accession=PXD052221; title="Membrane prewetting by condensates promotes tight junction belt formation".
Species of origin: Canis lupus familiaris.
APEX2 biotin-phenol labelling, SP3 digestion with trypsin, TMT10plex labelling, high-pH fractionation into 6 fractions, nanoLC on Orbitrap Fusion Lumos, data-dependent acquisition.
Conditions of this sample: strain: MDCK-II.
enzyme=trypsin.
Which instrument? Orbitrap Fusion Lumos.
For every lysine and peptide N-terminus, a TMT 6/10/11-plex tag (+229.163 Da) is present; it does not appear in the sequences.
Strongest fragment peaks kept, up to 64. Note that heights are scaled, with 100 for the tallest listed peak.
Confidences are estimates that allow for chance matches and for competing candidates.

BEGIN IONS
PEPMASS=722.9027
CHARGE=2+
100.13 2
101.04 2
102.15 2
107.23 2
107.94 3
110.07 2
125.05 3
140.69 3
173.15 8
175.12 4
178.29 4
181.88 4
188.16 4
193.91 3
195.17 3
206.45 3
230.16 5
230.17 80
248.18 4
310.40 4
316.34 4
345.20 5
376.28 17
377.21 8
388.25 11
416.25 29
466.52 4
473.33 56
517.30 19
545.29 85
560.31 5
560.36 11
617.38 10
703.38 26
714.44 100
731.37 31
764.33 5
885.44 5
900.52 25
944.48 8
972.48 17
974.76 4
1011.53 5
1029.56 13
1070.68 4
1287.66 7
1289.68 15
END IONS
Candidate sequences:
* WEWPGSPK - 99%
Monoisotopic mass: 1443.7916 Da | Precursor mass error: -0.5 ppm | Share of listed intensity explained: 80% | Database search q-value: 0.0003 | Residues whose order the peaks leave open: none
Marked peaks:
714.44 y5+
545.29 b2+
230.17 whole tag
473.33 y2+
731.37 b3+
416.25 b1+
703.38 a3+
900.52 y6+
517.30 a2+
972.48 b6+
376.28 y1+
1029.56 y7+
388.25 a1+
560.36 y3+
617.38 y4+
944.48 a6+
885.44 b5+